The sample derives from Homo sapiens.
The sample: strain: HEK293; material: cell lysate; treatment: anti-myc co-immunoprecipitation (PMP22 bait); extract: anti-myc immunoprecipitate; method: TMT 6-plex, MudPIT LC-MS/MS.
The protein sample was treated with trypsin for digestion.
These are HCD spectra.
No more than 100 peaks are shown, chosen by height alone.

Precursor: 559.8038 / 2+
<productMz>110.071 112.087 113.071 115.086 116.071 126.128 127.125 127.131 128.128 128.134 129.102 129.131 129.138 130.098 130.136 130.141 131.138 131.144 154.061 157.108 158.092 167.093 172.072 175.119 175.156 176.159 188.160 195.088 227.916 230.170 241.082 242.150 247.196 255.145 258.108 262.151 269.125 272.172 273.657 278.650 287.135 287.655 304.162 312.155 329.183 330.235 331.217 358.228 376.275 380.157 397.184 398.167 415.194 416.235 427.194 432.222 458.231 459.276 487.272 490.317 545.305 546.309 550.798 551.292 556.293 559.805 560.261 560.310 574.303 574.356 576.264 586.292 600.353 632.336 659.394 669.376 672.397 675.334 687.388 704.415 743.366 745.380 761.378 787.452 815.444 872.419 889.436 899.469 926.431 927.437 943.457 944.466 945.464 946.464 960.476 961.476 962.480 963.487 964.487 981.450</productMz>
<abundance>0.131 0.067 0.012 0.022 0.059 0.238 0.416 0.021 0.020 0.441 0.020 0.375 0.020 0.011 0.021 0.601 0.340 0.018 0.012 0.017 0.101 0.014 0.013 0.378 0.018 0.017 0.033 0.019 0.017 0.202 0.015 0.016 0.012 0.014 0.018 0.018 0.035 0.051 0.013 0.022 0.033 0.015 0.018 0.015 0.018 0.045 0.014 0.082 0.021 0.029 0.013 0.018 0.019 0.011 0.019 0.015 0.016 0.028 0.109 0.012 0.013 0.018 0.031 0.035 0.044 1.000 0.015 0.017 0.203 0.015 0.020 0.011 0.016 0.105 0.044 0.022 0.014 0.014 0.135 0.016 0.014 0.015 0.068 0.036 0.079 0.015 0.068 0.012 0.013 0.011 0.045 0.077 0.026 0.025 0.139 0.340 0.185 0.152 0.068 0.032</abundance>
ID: (+229.16)-QESLQER
Certainty: 0.99
Explained intensity: 72% | Bond coverage: 6 of 6 | From protein: Lipid droplet-regulating VLDL assembly factor AUP1 (AUP1, Q9Y679) | Position in protein: 383-389 | Precursor neutral mass: 1117.593 Da | Order not fixed by the main ion series: none
Matched peaks:
y1 +R: 175.119
y2 +E: 304.162
y3 +Q: 432.222
y4 +L: 545.305
y5 +S: 632.336
y6 +E: 761.378
b1 +(+229.16)-Q: 358.228
b2 +E: 487.272
b3 +S: 574.303
b4 +L: 687.388
b5 +Q: 815.444
y1-H2O: 157.108
y1-NH3: 158.092
y2-NH3: 287.135
y3-NH3: 415.194
y6-H2O: 743.366
b3-H2O: 556.293
b4-H2O: 669.376
a1: 330.235
a2: 459.276
a3: 546.309
a4: 659.394
a5: 787.452
precursor-H2O++: 550.798
precursor-NH3++: 551.292
precursor++: 559.805
LQ internal: 242.150
QE internal: 258.108
SLQ internal: 329.183
immonium R-NH3: 112.087
cleaved tag: 230.170
reporter ion: 126.128
reporter ion: 127.125
reporter ion: 127.131
reporter ion: 128.128
reporter ion: 128.134
reporter ion: 129.131
reporter ion: 129.138
reporter ion: 130.136
reporter ion: 130.141
reporter ion: 131.138
reporter ion: 131.144
precursor++ M+1: 560.310